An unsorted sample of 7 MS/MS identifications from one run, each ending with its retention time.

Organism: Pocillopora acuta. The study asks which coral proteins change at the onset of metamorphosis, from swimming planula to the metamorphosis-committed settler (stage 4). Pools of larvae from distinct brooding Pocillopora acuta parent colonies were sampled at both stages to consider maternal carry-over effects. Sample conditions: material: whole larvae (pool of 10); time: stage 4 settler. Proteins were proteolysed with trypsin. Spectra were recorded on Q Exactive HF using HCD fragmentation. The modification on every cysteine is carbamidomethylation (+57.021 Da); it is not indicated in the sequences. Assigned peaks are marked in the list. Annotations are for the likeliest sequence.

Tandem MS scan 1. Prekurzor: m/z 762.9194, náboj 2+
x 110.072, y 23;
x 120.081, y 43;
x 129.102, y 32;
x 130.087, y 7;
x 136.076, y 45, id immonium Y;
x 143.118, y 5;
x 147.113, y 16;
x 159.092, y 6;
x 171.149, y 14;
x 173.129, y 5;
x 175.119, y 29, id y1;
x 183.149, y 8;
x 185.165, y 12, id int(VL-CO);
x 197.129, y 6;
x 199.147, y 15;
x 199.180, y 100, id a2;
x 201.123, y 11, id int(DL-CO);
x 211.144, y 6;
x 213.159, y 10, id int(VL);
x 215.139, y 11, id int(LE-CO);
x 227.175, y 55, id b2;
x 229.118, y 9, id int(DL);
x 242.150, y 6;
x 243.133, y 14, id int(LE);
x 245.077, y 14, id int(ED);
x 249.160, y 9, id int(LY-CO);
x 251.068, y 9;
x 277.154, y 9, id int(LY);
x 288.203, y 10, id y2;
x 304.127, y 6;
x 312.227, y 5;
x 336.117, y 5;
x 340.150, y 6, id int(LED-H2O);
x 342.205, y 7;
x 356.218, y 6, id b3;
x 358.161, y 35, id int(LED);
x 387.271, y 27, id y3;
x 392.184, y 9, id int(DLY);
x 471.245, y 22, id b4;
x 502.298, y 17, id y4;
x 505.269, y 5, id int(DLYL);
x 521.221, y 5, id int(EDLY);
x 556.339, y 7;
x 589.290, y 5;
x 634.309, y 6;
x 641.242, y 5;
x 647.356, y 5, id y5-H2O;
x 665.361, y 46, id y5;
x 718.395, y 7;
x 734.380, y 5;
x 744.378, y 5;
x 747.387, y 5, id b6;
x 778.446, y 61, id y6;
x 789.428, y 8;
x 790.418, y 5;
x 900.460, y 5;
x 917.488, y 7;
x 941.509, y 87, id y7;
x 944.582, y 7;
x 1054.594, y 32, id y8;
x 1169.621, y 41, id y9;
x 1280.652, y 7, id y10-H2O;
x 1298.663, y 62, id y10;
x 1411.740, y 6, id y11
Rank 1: LLEDLYLYDVLR
Estimated confidence: very strong, 99%
Retention time: 48.6 min

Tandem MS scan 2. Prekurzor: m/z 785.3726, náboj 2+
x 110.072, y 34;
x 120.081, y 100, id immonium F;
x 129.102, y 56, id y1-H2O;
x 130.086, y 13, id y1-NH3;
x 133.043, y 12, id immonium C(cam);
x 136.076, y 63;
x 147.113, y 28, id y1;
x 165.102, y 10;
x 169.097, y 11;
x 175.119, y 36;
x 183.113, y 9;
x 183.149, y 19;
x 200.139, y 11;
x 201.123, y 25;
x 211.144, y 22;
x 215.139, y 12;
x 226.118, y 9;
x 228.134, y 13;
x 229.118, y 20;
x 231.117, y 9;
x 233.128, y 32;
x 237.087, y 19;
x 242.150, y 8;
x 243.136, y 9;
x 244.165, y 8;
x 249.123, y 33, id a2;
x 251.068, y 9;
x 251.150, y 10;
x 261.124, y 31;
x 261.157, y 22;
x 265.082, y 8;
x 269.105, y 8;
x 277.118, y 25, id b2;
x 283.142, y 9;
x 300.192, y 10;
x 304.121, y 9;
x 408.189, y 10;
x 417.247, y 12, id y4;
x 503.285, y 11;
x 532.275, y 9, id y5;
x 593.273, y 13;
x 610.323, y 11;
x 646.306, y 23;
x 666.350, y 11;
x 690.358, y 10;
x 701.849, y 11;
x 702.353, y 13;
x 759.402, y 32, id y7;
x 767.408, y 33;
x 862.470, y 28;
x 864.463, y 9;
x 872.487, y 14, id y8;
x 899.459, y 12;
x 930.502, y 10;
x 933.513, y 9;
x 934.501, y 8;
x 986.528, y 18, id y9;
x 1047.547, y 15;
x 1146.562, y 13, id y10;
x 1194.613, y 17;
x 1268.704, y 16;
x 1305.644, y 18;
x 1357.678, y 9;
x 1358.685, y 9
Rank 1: EFFCNLLNDNGVK
Estimated confidence: very strong, 99%
Retention time: 38.2 min

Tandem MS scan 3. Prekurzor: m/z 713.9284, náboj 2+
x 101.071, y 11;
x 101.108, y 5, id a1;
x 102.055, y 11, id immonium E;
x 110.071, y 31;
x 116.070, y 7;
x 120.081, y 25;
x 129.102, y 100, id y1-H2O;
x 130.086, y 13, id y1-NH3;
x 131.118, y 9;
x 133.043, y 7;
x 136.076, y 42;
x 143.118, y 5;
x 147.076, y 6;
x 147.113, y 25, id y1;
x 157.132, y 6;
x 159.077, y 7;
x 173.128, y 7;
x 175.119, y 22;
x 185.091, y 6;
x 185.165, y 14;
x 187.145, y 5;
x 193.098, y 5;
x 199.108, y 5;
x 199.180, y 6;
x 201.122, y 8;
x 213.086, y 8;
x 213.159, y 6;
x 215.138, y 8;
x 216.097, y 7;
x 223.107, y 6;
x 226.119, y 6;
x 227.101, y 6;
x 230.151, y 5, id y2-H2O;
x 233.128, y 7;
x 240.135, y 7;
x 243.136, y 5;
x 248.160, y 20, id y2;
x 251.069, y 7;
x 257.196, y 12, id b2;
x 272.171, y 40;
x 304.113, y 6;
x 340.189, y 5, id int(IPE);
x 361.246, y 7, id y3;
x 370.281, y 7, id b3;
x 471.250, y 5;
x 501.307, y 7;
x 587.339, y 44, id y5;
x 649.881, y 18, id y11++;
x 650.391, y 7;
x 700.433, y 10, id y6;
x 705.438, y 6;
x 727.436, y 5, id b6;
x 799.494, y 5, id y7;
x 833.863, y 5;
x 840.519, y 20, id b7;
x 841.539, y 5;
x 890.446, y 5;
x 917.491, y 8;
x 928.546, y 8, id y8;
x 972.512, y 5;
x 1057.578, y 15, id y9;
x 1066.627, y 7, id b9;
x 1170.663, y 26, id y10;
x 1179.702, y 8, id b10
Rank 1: KKLEEVIPELTK
Estimated confidence: very strong, 99%
Retention time: 26.6 min

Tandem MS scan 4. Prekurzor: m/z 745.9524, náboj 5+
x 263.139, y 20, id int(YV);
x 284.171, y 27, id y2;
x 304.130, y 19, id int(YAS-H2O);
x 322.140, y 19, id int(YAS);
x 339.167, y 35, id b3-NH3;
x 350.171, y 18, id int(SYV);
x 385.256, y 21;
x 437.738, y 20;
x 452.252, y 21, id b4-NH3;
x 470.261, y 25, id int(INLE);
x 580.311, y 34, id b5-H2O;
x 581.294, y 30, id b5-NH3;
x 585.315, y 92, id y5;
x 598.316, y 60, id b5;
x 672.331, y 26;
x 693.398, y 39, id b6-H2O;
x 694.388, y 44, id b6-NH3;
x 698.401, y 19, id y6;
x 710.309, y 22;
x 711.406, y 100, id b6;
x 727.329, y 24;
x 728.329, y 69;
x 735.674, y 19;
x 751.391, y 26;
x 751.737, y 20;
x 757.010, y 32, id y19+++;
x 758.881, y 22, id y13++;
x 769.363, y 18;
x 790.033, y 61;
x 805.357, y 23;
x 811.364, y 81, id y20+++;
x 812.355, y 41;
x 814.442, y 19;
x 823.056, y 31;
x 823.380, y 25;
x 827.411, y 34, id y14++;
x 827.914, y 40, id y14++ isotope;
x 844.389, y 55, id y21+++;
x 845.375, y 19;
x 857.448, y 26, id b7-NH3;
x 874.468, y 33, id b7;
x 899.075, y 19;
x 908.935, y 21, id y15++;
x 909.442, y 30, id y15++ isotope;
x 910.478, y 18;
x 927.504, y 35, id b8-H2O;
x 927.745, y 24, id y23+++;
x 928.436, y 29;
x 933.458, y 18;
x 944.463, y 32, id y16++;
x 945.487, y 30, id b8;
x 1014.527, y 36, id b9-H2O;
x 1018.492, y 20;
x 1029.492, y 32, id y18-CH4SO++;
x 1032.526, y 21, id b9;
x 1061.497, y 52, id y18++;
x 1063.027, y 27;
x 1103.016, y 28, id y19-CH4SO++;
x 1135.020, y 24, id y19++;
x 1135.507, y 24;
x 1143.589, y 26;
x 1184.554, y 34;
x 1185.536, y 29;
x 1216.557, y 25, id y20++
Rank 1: QINLELYASYVYM(+15.99)SM(+15.99)AYHFDRDDVALPGFHK
Estimated confidence: very strong, 99%
Retention time: 44.8 min

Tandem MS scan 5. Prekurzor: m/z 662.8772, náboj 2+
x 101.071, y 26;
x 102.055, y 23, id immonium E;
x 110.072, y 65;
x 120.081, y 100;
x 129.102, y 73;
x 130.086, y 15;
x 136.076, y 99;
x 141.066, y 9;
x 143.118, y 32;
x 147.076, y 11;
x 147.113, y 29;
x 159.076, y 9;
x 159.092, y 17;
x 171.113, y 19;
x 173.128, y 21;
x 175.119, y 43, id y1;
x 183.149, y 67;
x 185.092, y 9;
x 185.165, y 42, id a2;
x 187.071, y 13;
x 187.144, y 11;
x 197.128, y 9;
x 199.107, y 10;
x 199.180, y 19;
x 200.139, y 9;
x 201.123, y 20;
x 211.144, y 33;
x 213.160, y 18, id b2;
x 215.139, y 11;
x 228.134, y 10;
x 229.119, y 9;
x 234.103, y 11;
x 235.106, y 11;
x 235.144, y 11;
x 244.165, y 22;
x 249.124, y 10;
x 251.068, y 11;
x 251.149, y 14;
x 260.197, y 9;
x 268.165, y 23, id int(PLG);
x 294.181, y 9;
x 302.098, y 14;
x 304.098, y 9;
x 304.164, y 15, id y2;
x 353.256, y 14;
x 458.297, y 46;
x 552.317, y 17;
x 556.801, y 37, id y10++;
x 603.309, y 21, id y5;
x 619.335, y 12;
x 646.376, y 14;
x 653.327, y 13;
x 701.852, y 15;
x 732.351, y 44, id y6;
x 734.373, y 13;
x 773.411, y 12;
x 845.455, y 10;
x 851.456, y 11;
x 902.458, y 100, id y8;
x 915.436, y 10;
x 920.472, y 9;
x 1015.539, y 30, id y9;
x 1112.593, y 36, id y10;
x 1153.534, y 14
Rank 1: LVPLGIEAVEER
Estimated confidence: very strong, 99%
Retention time: 35.6 min

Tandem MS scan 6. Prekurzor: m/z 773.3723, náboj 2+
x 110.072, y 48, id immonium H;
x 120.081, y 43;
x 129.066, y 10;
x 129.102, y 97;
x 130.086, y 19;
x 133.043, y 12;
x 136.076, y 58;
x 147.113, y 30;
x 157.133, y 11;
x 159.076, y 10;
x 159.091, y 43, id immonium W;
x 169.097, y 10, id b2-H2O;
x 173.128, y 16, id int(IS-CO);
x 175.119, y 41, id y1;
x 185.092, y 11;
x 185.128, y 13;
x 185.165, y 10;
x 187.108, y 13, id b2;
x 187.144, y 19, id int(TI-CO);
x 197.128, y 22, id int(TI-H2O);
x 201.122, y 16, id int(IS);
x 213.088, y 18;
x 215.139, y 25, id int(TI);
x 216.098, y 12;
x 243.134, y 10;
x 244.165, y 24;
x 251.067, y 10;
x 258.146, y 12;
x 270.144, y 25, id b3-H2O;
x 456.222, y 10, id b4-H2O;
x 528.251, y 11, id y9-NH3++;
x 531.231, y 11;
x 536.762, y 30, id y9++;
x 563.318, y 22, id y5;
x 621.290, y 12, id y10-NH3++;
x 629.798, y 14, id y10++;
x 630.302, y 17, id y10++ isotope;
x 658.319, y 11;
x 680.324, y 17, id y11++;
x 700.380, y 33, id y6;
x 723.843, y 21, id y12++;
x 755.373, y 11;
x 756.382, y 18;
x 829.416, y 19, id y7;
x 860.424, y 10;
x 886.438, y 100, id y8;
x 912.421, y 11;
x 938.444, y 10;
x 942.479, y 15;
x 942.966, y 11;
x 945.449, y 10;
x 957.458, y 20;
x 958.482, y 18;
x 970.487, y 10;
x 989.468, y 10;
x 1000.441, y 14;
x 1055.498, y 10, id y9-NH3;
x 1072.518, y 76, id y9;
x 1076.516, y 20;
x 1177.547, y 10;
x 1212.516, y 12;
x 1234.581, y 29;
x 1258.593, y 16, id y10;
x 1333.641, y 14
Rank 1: VSTWWGEHSTISR
Estimated confidence: very strong, 99%
Retention time: 27.5 min

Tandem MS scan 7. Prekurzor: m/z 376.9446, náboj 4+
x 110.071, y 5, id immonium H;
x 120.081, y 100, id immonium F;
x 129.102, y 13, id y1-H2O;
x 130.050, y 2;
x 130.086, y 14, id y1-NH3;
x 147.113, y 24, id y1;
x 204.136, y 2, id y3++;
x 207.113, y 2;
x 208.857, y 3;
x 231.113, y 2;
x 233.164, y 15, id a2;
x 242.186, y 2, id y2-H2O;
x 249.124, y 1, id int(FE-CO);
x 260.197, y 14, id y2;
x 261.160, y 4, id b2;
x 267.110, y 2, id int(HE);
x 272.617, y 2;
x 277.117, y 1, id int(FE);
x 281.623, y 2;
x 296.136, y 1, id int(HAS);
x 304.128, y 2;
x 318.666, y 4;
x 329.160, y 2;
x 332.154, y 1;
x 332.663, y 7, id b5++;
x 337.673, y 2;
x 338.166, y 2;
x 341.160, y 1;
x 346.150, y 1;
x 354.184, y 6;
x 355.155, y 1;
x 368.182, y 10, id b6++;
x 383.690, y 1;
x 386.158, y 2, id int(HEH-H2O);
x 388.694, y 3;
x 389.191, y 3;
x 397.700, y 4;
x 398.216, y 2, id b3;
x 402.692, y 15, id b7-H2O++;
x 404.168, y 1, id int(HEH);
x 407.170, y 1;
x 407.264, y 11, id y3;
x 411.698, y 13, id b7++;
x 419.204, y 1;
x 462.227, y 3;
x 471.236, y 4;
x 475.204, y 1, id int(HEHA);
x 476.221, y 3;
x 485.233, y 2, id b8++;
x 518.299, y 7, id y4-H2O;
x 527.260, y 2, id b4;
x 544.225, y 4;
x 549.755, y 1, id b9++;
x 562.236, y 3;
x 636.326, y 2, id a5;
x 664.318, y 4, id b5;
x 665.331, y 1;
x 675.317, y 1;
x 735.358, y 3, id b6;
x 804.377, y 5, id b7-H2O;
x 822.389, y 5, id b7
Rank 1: FLHEHASFEFLK
Estimated confidence: very strong, 99%
Retention time: 29.9 min